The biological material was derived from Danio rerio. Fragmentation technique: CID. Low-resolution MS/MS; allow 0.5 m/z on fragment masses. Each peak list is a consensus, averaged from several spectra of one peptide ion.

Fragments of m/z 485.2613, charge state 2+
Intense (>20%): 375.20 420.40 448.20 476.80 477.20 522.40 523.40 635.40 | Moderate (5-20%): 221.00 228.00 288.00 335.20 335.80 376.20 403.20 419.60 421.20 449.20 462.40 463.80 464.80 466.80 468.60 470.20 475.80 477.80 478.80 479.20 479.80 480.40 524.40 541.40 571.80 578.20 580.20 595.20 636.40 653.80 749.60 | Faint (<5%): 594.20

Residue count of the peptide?
Length: 8 residues.

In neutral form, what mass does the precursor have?
First m/z − 1.00728, then × 2: 968.508 Da.

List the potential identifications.
YGNIFSLR (99%)

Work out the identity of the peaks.
b_2 (221.00); b_3 (335.20); y_3 (375.20); y_3 13C (376.20); b_4 (448.20); b_4 13C (449.20); y_4 (522.40); y_4 13C (523.40); b_5-NH3 (578.20); b_5 (595.20); y_5 (635.40); y_5 13C (636.40); y_6 (749.60)